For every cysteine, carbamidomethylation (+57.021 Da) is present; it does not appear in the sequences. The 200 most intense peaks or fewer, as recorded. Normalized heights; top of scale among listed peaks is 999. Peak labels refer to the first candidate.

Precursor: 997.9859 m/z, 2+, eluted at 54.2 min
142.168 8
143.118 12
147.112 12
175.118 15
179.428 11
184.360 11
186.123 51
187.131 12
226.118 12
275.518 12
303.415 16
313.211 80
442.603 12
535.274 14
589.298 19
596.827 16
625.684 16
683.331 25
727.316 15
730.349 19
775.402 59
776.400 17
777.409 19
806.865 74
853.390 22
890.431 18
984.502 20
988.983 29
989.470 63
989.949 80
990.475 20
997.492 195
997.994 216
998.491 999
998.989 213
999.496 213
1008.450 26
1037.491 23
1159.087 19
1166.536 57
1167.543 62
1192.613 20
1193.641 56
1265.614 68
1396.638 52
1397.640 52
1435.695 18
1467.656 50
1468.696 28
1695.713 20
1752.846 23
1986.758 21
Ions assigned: y1 +R (175.118), y5 (589.298), y7 +SV (775.402), y8 +D (890.431), y9 +F (1037.491), y10 +E (1166.536), y11 +V (1265.614), y12 +M (1396.638), y13 +A (1467.656), b7 (730.349), b2-H2O (226.118), p-H2O++ (988.983), p-NH3++ (989.470), y7 iso1 (776.400), y10 iso1 (1167.543), y12 iso1 (1397.640)
Ranked matches:
#1 KN(+0.98)GVQAMVEFDSVQSAQR (confidence 80%)
#2 KNGVQ(+0.98)AMVEFDSVQSAQR (confidence 10%)
The site of the modification is ambiguous.
Measured neutral mass: 1993.957 Da

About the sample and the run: Sample origin: Homo sapiens. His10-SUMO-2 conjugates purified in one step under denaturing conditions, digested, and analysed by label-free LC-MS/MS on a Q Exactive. The sample: strain: U2OS; treatment: untreated; time: 0 h; extract: His10-SUMO-2 conjugate purification (denaturing). The peptides come from proteins digested with trypsin. The technique used to fragment the peptides was HCD.